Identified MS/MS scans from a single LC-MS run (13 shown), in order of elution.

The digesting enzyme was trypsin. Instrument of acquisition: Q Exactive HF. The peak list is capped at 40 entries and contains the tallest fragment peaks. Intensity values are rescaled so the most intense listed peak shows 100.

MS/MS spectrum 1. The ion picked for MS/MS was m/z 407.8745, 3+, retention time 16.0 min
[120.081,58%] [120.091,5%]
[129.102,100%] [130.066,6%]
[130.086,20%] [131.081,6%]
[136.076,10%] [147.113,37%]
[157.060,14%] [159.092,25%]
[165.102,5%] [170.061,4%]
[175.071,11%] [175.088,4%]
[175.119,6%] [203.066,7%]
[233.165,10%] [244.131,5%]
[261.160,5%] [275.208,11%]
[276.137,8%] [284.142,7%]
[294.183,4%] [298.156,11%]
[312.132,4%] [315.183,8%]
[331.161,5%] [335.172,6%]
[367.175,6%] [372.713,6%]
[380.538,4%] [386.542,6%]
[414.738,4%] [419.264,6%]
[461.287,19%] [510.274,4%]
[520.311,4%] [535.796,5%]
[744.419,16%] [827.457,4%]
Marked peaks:
147.113 y(1) +K
275.208 y(2) +K
461.287 y(3) +W
744.419 y(5) +PW
372.713 y(5) 2+
510.274 y(7) 2+ +KM[Oxidation]
203.066 b(2) +SD
331.161 b(3) +K
129.102 y(1)-H2O
130.086 y(1)-NH3
827.457 y(6)-CH4SO
175.071 a(2)
386.542 precursor-CH4SO 3+
159.092 imm W
Leading candidate: SDKM[Oxidation]PWWKK, probability 0.99
Mods: oxidation on M4
Formula: C57H84N14O14S
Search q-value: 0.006
Observed mass: 1220.602 Da
Order taken from the database: S1-D2, P5-W6

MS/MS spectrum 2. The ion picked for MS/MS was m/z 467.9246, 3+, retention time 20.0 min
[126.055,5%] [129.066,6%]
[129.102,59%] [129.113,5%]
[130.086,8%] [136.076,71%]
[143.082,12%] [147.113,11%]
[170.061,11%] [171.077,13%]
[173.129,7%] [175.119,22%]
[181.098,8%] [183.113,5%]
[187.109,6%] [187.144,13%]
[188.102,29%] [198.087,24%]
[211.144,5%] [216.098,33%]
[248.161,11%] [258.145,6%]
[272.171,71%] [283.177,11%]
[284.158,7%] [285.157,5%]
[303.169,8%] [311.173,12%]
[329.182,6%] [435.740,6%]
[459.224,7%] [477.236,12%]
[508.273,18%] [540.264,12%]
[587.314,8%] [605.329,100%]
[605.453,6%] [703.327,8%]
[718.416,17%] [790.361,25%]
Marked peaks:
175.119 y(1) +R
540.264 y(4) +NNH
703.327 y(5) +Y
790.361 y(6) +S
605.329 b(11)-H2O 2+
258.145 int GVT
129.113 imm R
136.076 imm Y
Leading candidate: KLGVTISYNNHR, probability 0.90
Mods: none
Formula: C61H100N20O18
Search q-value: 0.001
Observed mass: 1400.752 Da
Order taken from the database: K1-I6, N9-H11

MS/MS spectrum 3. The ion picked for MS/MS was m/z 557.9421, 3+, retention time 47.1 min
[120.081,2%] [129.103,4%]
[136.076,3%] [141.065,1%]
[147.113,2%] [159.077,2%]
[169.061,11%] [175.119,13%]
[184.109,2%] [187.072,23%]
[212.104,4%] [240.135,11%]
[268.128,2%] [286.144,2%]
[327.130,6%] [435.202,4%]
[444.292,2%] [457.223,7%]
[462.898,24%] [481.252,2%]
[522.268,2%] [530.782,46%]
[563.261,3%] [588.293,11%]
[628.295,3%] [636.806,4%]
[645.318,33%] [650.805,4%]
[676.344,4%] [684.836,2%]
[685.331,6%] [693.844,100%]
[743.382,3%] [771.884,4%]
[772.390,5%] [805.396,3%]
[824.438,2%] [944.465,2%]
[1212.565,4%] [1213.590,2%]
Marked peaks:
175.119 y(1) +R
435.202 y(3) +ME
563.261 y(4) +Q
676.344 y(5) +L
805.396 y(6) +E
481.252 y(7) 2+ +R
530.782 y(8) 2+ +V
588.293 y(9) 2+ +D
684.836 b(12) 2+
944.465 y(7)-NH3
522.268 y(8)-NH3 2+
Leading candidate: DGVPQDVRELQMER, probability 0.99
Mods: none
Formula: C68H114N22O25S
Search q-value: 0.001
Observed mass: 1670.804 Da
Order taken from the database: D1-Q5

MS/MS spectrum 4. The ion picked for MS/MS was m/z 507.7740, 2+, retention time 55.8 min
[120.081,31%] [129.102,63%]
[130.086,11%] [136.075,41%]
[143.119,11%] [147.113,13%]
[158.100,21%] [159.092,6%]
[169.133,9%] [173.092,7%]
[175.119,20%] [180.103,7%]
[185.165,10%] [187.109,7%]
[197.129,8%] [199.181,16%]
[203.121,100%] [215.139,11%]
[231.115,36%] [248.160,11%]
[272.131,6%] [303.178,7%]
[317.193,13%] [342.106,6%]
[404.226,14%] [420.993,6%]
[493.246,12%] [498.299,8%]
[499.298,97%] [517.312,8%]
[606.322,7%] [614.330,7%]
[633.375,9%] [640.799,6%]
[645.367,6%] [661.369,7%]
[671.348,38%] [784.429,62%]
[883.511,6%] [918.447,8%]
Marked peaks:
175.119 y(1) +R
499.298 y(4) +PLN
614.330 y(5) +D
671.348 y(6) +G
784.429 y(7) +I
883.511 y(8) +V
231.115 b(2) +MV
272.131 y(2)-NH3
203.121 a(2)
Leading candidate: MVIGDPLNR, probability 0.99
Mods: none
Formula: C43H75N13O13S
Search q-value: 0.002
Observed mass: 1013.533 Da
Order taken from the database: P6-N8

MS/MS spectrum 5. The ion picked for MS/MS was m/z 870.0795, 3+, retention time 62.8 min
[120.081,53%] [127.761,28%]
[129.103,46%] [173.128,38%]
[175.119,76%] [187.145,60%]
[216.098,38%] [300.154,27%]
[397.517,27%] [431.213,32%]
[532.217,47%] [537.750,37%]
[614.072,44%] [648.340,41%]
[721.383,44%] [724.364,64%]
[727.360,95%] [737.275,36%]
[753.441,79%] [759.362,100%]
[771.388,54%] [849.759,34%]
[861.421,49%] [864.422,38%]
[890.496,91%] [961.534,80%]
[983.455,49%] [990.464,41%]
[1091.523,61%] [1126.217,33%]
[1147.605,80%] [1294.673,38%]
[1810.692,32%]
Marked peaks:
175.119 y(1) +R
724.364 y(6)
861.421 y(7) +H
431.213 y(7) 2+
990.464 y(8) +E
759.362 y(13) 2+
532.217 b(5)
1091.523 b(10)
537.750 b(10)-NH3 2+
727.360 b(14)-H2O 2+
120.081 imm F
Leading candidate: [Gln->pyro-Glu]-QADPHGKFNLPPSVM[Oxidation]EHFETATR, probability 0.90
Mods: cyclisation to pyroglutamate on the N-terminus and oxidation on M15
Formula: C115H170N32O36S
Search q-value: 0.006
Observed mass: 2607.217 Da
Order taken from the database: Q1-H5, G6-L10, P11-M15, F18-T22

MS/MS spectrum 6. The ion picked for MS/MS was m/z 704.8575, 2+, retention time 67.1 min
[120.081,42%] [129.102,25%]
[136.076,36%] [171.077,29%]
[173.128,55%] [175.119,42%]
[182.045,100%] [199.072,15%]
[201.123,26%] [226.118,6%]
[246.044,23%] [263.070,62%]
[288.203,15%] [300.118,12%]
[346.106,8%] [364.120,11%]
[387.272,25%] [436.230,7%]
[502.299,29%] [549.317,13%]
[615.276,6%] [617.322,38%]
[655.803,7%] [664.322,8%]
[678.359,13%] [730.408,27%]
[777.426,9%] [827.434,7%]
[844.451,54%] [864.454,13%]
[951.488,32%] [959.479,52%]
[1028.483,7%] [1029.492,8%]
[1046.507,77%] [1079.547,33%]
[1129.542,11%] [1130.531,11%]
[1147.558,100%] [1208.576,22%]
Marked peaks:
175.119 y(1) +R
436.230 y(3) +FN
549.317 y(4) +L
678.359 y(5) +E
777.426 y(6) +V
864.454 y(7) +S
951.488 y(8) +S
1079.547 y(10) +GA
201.123 b(2) +SL
173.128 a(2)
120.081 imm F
Leading candidate: SLEGASSVELFNR, probability 0.99
Mods: none
Formula: C60H97N17O22
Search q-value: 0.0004
Observed mass: 1407.700 Da
Order taken from the database: S1-L2, G4-A5, F11-N12

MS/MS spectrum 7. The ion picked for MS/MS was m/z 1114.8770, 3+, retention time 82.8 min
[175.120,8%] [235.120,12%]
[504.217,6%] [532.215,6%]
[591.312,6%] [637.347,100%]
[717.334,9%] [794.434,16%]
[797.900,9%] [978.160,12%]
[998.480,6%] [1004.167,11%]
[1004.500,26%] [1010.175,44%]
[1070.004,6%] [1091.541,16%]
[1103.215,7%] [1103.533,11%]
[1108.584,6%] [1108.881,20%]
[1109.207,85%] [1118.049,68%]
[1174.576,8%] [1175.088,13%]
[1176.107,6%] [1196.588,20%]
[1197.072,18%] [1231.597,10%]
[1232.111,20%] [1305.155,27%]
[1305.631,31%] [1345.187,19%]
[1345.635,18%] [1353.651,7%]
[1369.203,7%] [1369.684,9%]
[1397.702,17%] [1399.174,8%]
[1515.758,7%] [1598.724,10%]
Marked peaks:
175.120 y(1) +R
637.347 y(5)
591.312 y(10) 2+
797.900 y(13) 2+ +HFE
1118.049 y(19) 2+
1174.576 y(20) 2+ +L
1231.597 y(21) 2+ +N
1305.155 y(22) 2+ +F
1369.203 y(23) 2+ +K
1397.702 y(24) 2+ +G
1010.175 y(26) 3+ +PH
1108.584 b(10)
1353.651 b(24) 2+
532.215 b(5)-NH3
717.334 b(7)-NH3
1091.541 b(10)-NH3
1108.881 precursor-H2O 3+
1109.207 precursor-NH3 3+
235.120 int PH
1175.088 y(20) 2+ M+1
Leading candidate: QADPHGKFNLPPSVMEHFETATRDPAFFR, probability 0.90
Mods: none
Formula: C151H220N42O43S
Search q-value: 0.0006
Observed mass: 3341.609 Da
Order taken from the database: Q1-D3, P4-H5, P11-E16, H17-E19, T20-D24, P25-F28

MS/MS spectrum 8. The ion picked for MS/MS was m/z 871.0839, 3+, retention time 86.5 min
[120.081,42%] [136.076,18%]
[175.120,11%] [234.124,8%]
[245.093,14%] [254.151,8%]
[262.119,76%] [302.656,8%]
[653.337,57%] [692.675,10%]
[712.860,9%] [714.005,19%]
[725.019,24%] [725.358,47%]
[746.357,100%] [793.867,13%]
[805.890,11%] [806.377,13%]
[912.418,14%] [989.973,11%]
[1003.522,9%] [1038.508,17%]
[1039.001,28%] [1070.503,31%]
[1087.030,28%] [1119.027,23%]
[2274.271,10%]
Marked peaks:
175.120 y(1) +R
653.337 y(5)
805.890 y(13) 2+
1070.503 y(18) 2+
1119.027 y(19) 2+ +P
746.357 y(19) 3+
262.119 b(2) +FN
793.867 b(14) 2+
1038.508 y(18)-CH4SO 2+
1087.030 y(19)-CH4SO 2+
245.093 b(2)-NH3
234.124 a(2)
254.151 int PGV
120.081 imm F
1039.001 y(18)-CH4SO 2+ M+1
Leading candidate: FNLPPGVM[Oxidation]EHFETATRDPSFFR, probability 0.90
Mods: oxidation on M8
Formula: C119H171N31O34S
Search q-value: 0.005
Observed mass: 2610.230 Da
Order taken from the database: F1-N2, P5-E9, H10-A14, T15-D17, P18-F21

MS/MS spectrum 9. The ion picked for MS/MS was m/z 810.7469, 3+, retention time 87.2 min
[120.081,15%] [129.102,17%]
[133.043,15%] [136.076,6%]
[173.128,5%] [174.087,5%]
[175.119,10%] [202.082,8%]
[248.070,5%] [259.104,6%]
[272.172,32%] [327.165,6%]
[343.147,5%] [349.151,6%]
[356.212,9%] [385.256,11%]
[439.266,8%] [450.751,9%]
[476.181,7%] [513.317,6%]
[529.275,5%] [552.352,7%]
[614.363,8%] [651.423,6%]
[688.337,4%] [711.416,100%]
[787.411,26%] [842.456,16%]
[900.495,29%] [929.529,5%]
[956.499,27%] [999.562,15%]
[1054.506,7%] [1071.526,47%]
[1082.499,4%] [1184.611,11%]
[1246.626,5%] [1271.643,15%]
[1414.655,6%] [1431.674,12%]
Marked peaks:
175.119 y(1) +R
272.172 y(2) +P
385.256 y(3) +L
513.317 y(4) +Q
614.363 y(5) +T
711.416 y(6) +P
356.212 y(6) 2+
842.456 y(7) +M
956.499 y(8) +N
1071.526 y(9) +D
1184.611 y(10) +I
1271.643 y(11) +S
1431.674 y(12) +C[Carbamidomethyl]
202.082 b(2) +NS
349.151 b(3) +F
688.337 b(7)
787.411 b(8) +V
900.495 b(9) +L
450.751 b(9) 2+
999.562 b(10) +V
1246.626 b(12) +C[Carbamidomethyl]S
1054.506 y(9)-NH3
1414.655 y(12)-NH3
174.087 a(2)
248.070 int C[Carbamidomethyl]S
327.165 int PTQ
343.147 int NMP
476.181 int C[Carbamidomethyl]SID
120.081 imm F
133.043 imm C(cam)
Leading candidate: NSFKGPGVLVC[Carbamidomethyl]SIDNMPTQLPR, probability 0.99
Mods: carbamidomethylation on C11
Formula: C105H172N30O32S2
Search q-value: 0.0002
Observed mass: 2429.219 Da
Order taken from the database: N1-S2, K4-G7

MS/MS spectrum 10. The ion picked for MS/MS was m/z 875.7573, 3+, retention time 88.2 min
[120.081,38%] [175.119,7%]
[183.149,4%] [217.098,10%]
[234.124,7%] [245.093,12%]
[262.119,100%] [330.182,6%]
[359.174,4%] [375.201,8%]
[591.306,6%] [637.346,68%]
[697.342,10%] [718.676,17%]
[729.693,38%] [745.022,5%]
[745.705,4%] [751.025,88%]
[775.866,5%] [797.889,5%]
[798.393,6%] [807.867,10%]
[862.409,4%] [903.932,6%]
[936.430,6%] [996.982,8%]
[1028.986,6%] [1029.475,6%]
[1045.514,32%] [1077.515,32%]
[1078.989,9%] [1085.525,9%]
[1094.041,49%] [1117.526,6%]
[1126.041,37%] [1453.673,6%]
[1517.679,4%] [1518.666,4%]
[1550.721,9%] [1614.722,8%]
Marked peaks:
175.119 y(1) +R
637.346 y(5)
591.306 y(10) 2+
797.889 y(13) 2+ +HFE
862.409 y(14) 2+ +E
1028.986 y(17) 2+ +SVM[Oxidation]
1077.515 y(18) 2+ +P
1126.041 y(19) 2+ +P
751.025 y(19) 3+
262.119 b(2) +FN
375.201 b(3) +L
1078.989 b(19) 2+
996.982 y(17)-CH4SO 2+
1045.514 y(18)-CH4SO 2+
1117.526 y(19)-NH3 2+
245.093 b(2)-NH3
234.124 a(2)
120.081 imm F
798.393 y(13) 2+ M+1
Leading candidate: FNLPPSVM[Oxidation]EHFETATRDPAFFR, probability 0.90
Mods: oxidation on M8
Formula: C120H173N31O34S
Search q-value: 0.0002
Observed mass: 2624.250 Da
Order taken from the database: F1-N2, S6-M8, H10-E12, T13-D17, P18-A19

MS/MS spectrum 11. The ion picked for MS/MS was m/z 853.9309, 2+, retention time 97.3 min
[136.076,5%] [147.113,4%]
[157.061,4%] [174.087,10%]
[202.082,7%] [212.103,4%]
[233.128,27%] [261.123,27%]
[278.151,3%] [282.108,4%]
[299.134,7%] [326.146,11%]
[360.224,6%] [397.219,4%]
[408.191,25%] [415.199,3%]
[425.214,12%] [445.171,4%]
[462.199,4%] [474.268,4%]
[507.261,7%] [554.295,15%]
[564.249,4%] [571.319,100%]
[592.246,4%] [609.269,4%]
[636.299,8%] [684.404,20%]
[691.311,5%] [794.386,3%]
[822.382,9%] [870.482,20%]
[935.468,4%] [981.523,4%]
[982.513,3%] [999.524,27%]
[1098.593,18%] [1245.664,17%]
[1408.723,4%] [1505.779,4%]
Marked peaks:
147.113 y(1) +K
360.224 y(3) +NV
474.268 y(4) +N
571.319 y(5) +P
684.404 y(6) +I
870.482 y(7) +W
999.524 y(8) +E
1098.593 y(9) +V
1245.664 y(10) +F
1408.723 y(11) +Y
1505.779 y(12) +P
202.082 b(2) +NS
299.134 b(3) +P
462.199 b(4) +Y
609.269 b(5) +F
554.295 y(5)-NH3
981.523 y(8)-H2O
282.108 b(3)-NH3
445.171 b(4)-NH3
592.246 b(5)-NH3
691.311 b(6)-NH3
174.087 a(2)
212.103 int PN
233.128 int PY-CO
261.123 int PY
326.146 int PNN
408.191 int PYF
415.199 int VEW
425.214 int PNNV
507.261 int PYFV
636.299 int PYFVE
822.382 int PYFVEW
136.076 imm Y
Leading candidate: NSPYFVEWIPNNVK, probability 0.99
Mods: none
Formula: C81H115N19O22
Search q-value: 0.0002
Observed mass: 1705.847 Da
Order taken from the database: N1-S2, N12-V13

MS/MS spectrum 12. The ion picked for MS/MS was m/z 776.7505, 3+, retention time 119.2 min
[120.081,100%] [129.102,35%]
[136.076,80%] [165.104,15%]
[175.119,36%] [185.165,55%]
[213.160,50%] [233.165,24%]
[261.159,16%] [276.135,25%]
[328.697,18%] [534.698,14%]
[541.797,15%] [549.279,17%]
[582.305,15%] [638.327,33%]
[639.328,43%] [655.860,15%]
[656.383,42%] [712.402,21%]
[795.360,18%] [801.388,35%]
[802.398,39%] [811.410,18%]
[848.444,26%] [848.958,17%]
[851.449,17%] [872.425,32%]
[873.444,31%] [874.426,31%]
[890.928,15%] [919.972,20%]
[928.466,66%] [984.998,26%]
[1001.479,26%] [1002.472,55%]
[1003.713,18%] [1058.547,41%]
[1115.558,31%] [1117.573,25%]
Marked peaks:
175.119 y(1) +R
656.383 y(5)
328.697 y(5) 2+
541.797 y(9) 2+
655.860 y(11) 2+ +LD
848.444 y(15) 2+
928.466 y(16) 2+ +C[Carbamidomethyl]
984.998 y(17) 2+ +I
1058.547 y(18) 2+ +F
213.160 b(2) +VL
851.449 y(7)-NH3
919.972 y(16)-NH3 2+
185.165 a(2)
233.165 int LF-CO
261.159 int LF
120.081 imm F
Leading candidate: VLFIC[Carbamidomethyl]TANVLDTIPDPLRDR, probability 0.90
Mods: carbamidomethylation on C5
Formula: C103H170N28O31S
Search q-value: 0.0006
Observed mass: 2327.230 Da
Order taken from the database: V1-L2, T6-V9, L10-D11, T12-D15, P16-D19

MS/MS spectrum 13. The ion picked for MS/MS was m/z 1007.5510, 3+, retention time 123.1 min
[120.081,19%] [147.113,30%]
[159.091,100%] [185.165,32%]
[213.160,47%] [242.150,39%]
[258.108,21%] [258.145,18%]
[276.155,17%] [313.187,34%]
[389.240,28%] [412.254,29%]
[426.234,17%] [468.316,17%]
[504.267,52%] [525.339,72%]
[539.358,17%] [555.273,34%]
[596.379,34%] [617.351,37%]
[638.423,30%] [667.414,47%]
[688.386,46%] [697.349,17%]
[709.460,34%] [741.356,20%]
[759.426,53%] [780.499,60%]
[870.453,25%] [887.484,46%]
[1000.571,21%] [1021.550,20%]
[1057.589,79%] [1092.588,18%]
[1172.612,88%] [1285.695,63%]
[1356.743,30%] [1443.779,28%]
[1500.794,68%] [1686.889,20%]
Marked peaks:
147.113 y(1) +K
276.155 y(2) +E
389.240 y(3) +L
504.267 y(4) +D
617.351 y(5) +L
688.386 y(6) +A
759.426 y(7) +A
887.484 y(8) +Q
1000.571 y(9) +L
1057.589 y(10) +G
1172.612 y(11) +D
1285.695 y(12) +L
1356.743 y(13) +A
1443.779 y(14) +S
1500.794 y(15) +G
1686.889 y(16) +W
213.160 b(2) +IV
525.339 b(5) +LQA
638.423 b(6) +I
709.460 b(7) +A
780.499 b(8) +A
258.145 y(2)-H2O
870.453 y(8)-NH3
185.165 a(2)
242.150 int LQ
258.108 int QE
313.187 int LQA
412.254 int VLQA
426.234 int PSLQ
555.273 int PSLQE
741.356 int PSLQEW
159.091 imm W
Leading candidate: IVLQAIAAPSLQEWGSALDGLQAALDLEK, probability 0.99
Mods: none
Formula: C136H222N34O43
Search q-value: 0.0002
Observed mass: 3019.631 Da
Order taken from the database: I1-V2, L3-A5, P9-E13